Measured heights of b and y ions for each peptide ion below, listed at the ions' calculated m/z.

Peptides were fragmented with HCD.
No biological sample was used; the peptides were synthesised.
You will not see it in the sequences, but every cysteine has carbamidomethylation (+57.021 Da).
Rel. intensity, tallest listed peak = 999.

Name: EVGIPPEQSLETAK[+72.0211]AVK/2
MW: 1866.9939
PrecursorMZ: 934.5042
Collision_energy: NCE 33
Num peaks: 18
147.113 67 y1
229.118 67 b2
246.181 53 y2
286.140 237 b3
317.218 36 y3
399.224 17 b4
517.334 31 y4
588.372 19 y5
686.870 81 y12²⁺
689.419 38 y6
735.396 999 y13²⁺
818.462 42 y7
931.546 25 y8
1018.578 51 y9
1146.636 43 y10
1275.679 25 y11
1372.732 89 y12
1469.785 470 y13

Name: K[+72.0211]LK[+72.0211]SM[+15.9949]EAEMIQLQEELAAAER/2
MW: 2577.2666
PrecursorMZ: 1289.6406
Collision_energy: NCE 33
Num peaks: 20
175.119 490 y1
304.162 244 y2
314.207 486 b2
375.199 424 y3
446.236 488 y4
514.324 999 b3
517.273 534 y5
601.356 78 b4
630.357 446 y6
759.400 364 y7
888.442 462 y8
1016.501 545 y9
1077.513 126 b8
1129.585 578 y10
1257.643 864 y11
1370.727 555 y12
1501.768 435 y13
1630.811 267 y14
1701.848 222 y15
1830.890 149 y16

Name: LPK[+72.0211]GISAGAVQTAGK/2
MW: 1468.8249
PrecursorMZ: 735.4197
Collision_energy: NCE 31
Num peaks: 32
147.113 158 y1
204.134 300 y2
211.144 155 b2
275.171 193 y3
376.219 256 y4
398.732 2 b8²⁺
411.260 406 b3
445.241 6 y10²⁺
468.282 413 b4
504.278 142 y5
530.293 19 y12²⁺
581.366 118 b5
598.338 28 b12²⁺
603.346 66 y6
630.351 77 y13²⁺
668.398 55 b6
674.383 30 y7
678.878 999 y14²⁺
731.405 192 y8
739.435 42 b7
796.456 15 b8
802.442 199 y9
867.493 104 b9
889.474 494 y10
966.562 66 b10
1002.558 85 y11
1059.579 499 y12
1195.668 3 b12
1259.695 166 y13
1266.705 8 b13
1323.727 2 b14
1356.748 23 y14

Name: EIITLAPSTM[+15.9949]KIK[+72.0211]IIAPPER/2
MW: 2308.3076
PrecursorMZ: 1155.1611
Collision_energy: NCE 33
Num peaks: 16
175.119 105 y1
243.134 94 b2
356.218 17 b3
401.214 41 y3
498.267 999 y4
569.304 429 y5
682.388 196 y6
795.472 164 y7
834.971 129 y14²⁺
870.490 37 y15²⁺
995.588 229 y8
1108.672 148 y9
1236.767 36 y10
1314.734 19 b12
1668.935 88 y14
1739.972 40 y15